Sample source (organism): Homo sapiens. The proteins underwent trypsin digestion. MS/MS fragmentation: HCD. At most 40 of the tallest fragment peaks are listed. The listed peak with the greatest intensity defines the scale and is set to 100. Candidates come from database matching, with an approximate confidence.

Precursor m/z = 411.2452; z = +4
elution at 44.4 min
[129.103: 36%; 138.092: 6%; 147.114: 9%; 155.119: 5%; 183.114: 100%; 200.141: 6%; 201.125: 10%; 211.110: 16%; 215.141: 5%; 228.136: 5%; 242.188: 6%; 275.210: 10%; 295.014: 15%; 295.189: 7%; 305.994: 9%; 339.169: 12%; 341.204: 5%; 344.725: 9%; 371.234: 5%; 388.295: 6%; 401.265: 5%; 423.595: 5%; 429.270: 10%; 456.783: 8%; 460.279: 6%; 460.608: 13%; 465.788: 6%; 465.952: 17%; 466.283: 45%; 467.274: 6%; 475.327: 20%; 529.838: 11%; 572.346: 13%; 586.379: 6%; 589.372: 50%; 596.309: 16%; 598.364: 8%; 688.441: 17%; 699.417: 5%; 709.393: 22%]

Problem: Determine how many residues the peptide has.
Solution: Length: 14 residues.

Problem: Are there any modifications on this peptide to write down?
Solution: None to report.

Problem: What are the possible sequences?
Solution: EVQNLKEIVNSLKK (confident, 99%)

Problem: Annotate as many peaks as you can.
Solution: 147.114 [y(1)], 275.210 [y(2)], 388.295 [y(3)], 475.327 [y(4)], 589.372 [y(5)], 295.189 [y(5)²⁺], 688.441 [y(6)], 344.725 [y(6)²⁺], 401.265 [y(7)²⁺], 465.788 [y(8)²⁺], 529.838 [y(9)²⁺], 586.379 [y(10)²⁺], 429.270 [y(11)³⁺], 129.103 [y(1)-H2O], 572.346 [y(5)-NH3], 456.783 [y(8)-H2O²⁺], 211.110 [b(2)-H2O], 339.169 [b(3)-H2O], 201.125 [a(2)], 371.234 [internal-LKE]

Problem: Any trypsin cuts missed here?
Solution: Yes, 2: after K6 and K13.

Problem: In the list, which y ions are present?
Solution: y1, y2, y3, y4, y5, y6, y7, y8, y9, y10 and y11.

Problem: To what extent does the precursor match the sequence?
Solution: The calculated m/z equals 411.2438; accordingly, the error equals +3.4 ppm.